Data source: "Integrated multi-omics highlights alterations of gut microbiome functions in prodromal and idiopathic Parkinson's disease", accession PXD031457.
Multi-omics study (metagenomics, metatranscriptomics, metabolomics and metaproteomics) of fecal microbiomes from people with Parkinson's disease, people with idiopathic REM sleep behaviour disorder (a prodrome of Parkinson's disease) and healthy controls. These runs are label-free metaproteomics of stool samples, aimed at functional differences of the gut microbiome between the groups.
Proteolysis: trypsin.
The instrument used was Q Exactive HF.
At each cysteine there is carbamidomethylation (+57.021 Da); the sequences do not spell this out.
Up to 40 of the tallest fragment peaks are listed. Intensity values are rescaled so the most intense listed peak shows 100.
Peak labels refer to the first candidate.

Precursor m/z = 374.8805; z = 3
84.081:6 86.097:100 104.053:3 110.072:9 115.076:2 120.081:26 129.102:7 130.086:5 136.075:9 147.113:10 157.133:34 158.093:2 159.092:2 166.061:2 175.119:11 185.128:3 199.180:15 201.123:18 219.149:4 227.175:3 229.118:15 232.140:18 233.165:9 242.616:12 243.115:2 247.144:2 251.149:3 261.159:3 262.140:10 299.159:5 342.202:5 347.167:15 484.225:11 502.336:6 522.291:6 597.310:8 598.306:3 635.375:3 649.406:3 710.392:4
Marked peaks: 175.12 is y1 +R, 232.14 is y2 +G, 347.17 is y3 +N[+0.9840], 484.23 is y4 +H, 242.62 is y4^2, 597.31 is y5 +I, 299.16 is y5^2, 710.39 is y6 +I, 185.13 is b2 +AI, 158.09 is y1-NH3, 157.13 is a2, 199.18 is int(LI-CO), 201.12 is int(ID-CO), 227.18 is int(LI), 229.12 is int(ID), 251.15 is int(IH), 342.20 is int(IDL), 86.10 is immonium L/I, 110.07 is immonium H
Candidate sequences: {"AIDLIIHN[+0.9840]GR": "99%"}
Modified residues: deamidation on N8
Molecular formula: C49H83N15O15
Theoretical neutral mass: 1121.6193 Da
Precursor mass error: +0.3 ppm
Explained intensity: 70%
Backbone bonds with an ion: 7 of 9
Neutral mass: 1121.620 Da
Order not fixed by the main ion series: A1-I2, D3-L4